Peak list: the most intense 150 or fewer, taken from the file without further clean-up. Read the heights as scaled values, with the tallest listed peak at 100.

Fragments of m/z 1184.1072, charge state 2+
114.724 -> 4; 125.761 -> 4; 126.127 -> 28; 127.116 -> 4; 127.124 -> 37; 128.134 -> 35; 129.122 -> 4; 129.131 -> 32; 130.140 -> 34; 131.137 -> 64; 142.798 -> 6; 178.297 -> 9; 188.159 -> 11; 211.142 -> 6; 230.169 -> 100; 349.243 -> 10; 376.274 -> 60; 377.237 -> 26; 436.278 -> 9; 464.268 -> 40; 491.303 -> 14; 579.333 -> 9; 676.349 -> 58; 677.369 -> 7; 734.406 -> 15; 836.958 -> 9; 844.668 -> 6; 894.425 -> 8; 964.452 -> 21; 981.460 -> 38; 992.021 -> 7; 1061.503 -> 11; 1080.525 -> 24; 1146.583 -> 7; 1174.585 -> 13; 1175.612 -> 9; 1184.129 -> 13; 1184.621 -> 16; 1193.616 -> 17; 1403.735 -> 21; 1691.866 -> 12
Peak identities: y1 +K(+229.16) (376.274), y2 +D (491.303), y3 +W (677.369), y4 +G (734.406), y5 +C(+57.02) (894.425), y6 +S (981.460), y7 +V (1080.525), y8 +I (1193.616), y10 +PI (1403.735), y13 +SSN (1691.866), b1 +(+229.16)-F (377.237), b2 +S (464.268), b4 +PN(+0.98) (676.349), b7 +SSN (964.452), b8 +P (1061.503), b9 +I (1174.585), y8-H2O (1175.612), a1 (349.243), a2 (436.278), int. PI (211.142), whole tag (230.169), reporter ion (126.127), reporter ion (127.124), reporter ion (128.134), reporter ion (129.131), reporter ion (130.140), reporter ion (131.137)
Best candidate: (+229.16)-FSPN(+0.98)SSNPIIVSC(+57.02)GWDK(+229.16)
Conf.: 98%
Modifications: a TMT 6/10/11-plex tag on the N-terminus, deamidation on N4, carbamidomethylation on C13 and a TMT 6/10/11-plex tag on K17
Calculated mass: 2366.1982 Da
Matched intensity: 87%
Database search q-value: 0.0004
Neutral mass: 2366.200 Da

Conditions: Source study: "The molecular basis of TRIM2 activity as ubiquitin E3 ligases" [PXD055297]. The study covers Homo sapiens and Mus musculus. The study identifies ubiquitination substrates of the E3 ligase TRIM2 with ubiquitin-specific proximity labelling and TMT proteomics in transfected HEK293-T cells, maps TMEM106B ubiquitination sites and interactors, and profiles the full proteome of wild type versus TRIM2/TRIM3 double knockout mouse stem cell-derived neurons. Recorded for this sample: method: TMT isobaric labelling, high pH reversed-phase fractionation, nanoLC-MS/MS DDA; fraction: fraction 3. The digestion used trypsin. Note that fragmentation was by HCD.